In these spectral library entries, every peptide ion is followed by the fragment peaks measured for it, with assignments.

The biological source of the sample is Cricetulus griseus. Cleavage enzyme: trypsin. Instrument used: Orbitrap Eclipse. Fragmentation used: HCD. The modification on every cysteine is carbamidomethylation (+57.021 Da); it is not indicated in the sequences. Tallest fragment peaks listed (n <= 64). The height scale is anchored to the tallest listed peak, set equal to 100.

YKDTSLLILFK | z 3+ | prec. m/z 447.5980
147.1125	58	y1
149.0229	73	?
150.0427	5	?
167.0340	16	?
173.1281	7	?
189.0865	8	internal-TS
199.1797	47	internal-LL-CO
223.0631	9	?
226.3725	4	?
227.1751	56	internal-LL
233.1645	21	internal-LF-CO
244.1313	5	?
250.0884	4	?
260.6793	6	y4++
261.1589	7	internal-LF
275.1385	7	b2-NH3
276.1709	16	y2-H2O
284.1419	5	?
286.1029	9	?
292.1655	8	b2
294.1805	100	y2
332.1802	6	?
340.2603	13	internal-LLI
340.6848	12	?
342.0162	5	?
343.0143	5	?
344.0186	12	?
360.0295	21	?
361.0262	19	?
362.0257	43	?
407.1967	9	b3
407.2635	91	y3
417.2010	7	?
430.0893	9	?
432.0880	12	?
442.1954	7	?
457.2502	6	?
460.2047	13	?
487.3198	5	?
512.2704	5	?
520.2558	6	?
520.3488	95	y4
545.2939	7	?
572.2702	5	?
573.2888	10	?
577.2604	17	b5-H2O
595.2725	25	b5
633.4315	61	y5
672.3354	5	?
673.3262	9	?
680.3654	10	?
690.3458	14	b6-H2O
708.3563	46	b6
746.5131	7	y6
821.4335	18	b7
ID confidence: secure, 99%

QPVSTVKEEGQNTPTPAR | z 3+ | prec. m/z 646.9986
159.1125	3	?
175.1183	12	y1
188.1026	3	internal-NT-CO
204.1352	4	?
208.1073	12	b2-H2O
209.0915	8	b2-NH3
216.0974	4	internal-NT
271.1585	12	y5++
280.1649	8	?
308.1609	3	b3-NH3
318.1761	7	?
321.6810	3	y6++
325.1886	3	b3
330.1645	4	?
343.2074	13	y3
369.6972	4	y7-H2O++
431.2574	8	?
460.2174	4	?
478.2268	7	?
490.7552	4	b9-H2O++
501.2304	3	?
509.7908	4	?
523.2968	4	y5-H2O
532.2722	3	?
541.2019	4	?
541.3073	96	y5
577.2964	5	?
583.2928	6	b11-H2O++
594.3250	10	b6-H2O
611.3428	3	?
629.3154	13	?
630.3085	9	?
634.9929	13	?
635.3228	27	?
638.3203	5	?
640.3181	3	b12-H2O++
640.8009	3	b12-NH3++
640.9946	100	parent-H2O+++
642.3530	16	y6
655.8274	3	y12-NH3++
664.3284	8	y12++
681.8395	4	?
682.3260	8	?
691.3311	10	b13-NH3++
704.8615	3	y13-H2O++
722.4099	3	b7-H2O
738.3824	4	y7-H2O
739.3739	4	y7-NH3
756.3967	22	y7
799.3961	5	y15-NH3++
807.8990	11	y15++
848.9329	4	y16-NH3++
857.4355	9	y16++
886.4337	3	?
905.9603	3	y17++
941.4805	9	y9
942.4723	4	?
981.4877	8	b9-NH3
1038.5062	4	b10-NH3
1070.5156	5	y10
1122.5460	4	?
1166.5746	4	b11-NH3
1199.5525	4	y11
1280.5969	3	b12-NH3
ID confidence: secure, 99%

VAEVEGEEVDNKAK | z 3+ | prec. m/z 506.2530
159.0751	14	?
171.1122	52	b2
173.0918	20	?
173.1281	20	?
175.1183	30	?
183.1116	19	?
185.1644	53	?
199.1075	17	?
201.0862	36	?
201.1228	39	y2-NH3
213.1589	31	?
227.1017	22	?
229.1176	17	?
244.0938	18	?
245.0756	23	?
249.1260	18	?
272.1711	22	?
275.2057	15	?
291.1625	13	?
300.1573	30	b3
378.1995	32	?
398.6979	22	?
418.0314	14	?
421.7198	21	?
429.2222	25	?
438.2260	100	?
489.2356	14	?
491.2783	15	?
495.2465	17	y9++
497.2274	14	?
497.7698	20	?
500.2672	15	?
529.2722	22	?
550.7657	17	y10-H2O++
557.2964	13	y5-H2O
559.7665	29	y10++
575.3140	20	y5
578.3143	34	?
599.3240	54	?
609.3032	28	y11++
626.3267	22	?
642.3588	19	?
644.3364	40	?
649.3527	67	?
662.3594	16	?
664.8189	19	y12-H2O++
673.8268	22	y12++
674.3523	16	?
680.3785	19	?
695.3466	13	?
696.3575	16	?
709.3405	39	y13++
733.3925	15	?
736.3032	21	?
738.3448	21	?
760.3749	13	?
778.3936	43	?
799.4031	89	?
803.4254	16	y7
842.4349	44	?
875.4426	41	?
898.4672	15	?
989.4856	41	y9
1118.5262	30	y10
ID confidence: secure, 99%

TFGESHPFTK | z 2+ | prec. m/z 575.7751
120.0802	11	immonium F
129.1017	23	y1-H2O
130.0858	10	y1-NH3
136.0753	22	?
143.0809	26	?
147.1126	18	y1
155.0815	7	?
156.0764	16	?
159.1127	12	?
169.0972	6	?
173.0555	7	?
175.1189	10	?
186.1241	5	?
187.1079	5	?
200.1034	5	?
201.0864	5	?
205.0995	5	?
213.0981	27	?
221.1279	85	a2
244.0920	21	?
248.1601	6	y2
249.1232	13	b2
254.1504	7	?
258.1080	14	?
270.1087	5	?
297.1182	6	?
312.1665	22	?
315.1285	26	?
331.1422	6	?
341.1433	11	?
353.2186	8	?
358.1162	5	?
358.1720	8	?
365.1836	5	?
368.1567	9	?
386.1661	14	?
410.2398	5	?
428.2516	5	?
437.2368	8	?
447.2581	5	?
451.7212	9	y8++
468.2554	5	?
492.2813	27	y4
524.9457	8	?
525.2572	14	y9++
547.2991	5	?
565.3075	100	?
566.7713	9	parent-H2O++
631.2777	5	?
676.3401	12	?
692.3488	5	?
694.3478	13	?
716.3741	8	y6
738.3836	7	?
763.3747	7	?
765.3860	35	?
774.4193	17	?
815.4059	5	?
836.4169	7	?
885.4370	5	?
888.4132	5	?
893.4415	16	?
902.4332	63	y8
1008.4712	12	?
ID confidence: secure, 99%